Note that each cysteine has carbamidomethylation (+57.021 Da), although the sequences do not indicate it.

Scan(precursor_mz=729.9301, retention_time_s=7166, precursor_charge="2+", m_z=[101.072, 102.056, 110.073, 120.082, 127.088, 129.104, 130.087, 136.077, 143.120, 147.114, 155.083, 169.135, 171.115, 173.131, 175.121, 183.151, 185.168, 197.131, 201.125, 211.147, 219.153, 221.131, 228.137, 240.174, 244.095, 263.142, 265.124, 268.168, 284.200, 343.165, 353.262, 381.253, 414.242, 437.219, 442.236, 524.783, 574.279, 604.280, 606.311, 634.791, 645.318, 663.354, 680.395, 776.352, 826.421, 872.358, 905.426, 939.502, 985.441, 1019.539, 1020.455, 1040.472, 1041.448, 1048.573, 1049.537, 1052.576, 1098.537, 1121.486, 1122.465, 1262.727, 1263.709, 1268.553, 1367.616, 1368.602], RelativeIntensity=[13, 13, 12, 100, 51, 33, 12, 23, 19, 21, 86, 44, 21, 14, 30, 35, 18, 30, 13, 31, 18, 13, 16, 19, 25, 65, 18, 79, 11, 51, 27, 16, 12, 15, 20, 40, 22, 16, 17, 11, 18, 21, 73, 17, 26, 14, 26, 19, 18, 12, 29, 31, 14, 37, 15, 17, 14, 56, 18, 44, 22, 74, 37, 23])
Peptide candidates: {"VPPLLIYGPFGTGK": "confident, 99%"}
Mods: none | Share of listed intensity explained: 25% | Backbone bonds with an ion: 6 of 13 | Precursor neutral mass: 1457.846 Da | Residues whose order the peaks leave open: P3-L5, G8-G13
Peak annotations:
120.082 imm. F
129.104 y1-H2O
130.087 y1-NH3
136.077 imm. Y
147.114 y1
169.135 a2
197.131 b2
663.354 y7
680.395 y13++
826.421 y8
939.502 y9
1262.727 y12
Likely also present: GPLLVQDVVFTDEMAHFDR/3 at m/z 730.37, with b2 155.083, y1 175.121, b3 268.168, b4 381.253, y3 437.219, y4 574.279, y5 645.318, y9 1121.486, y10 1268.553, y11 1367.616

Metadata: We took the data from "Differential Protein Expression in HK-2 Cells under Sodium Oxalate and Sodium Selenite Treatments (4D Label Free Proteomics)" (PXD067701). Organism(s): Homo sapiens. Recorded for this sample: strain: HK-2; material: cells. Protein cleavage by trypsin. These are HCD spectra acquired on Q Exactive.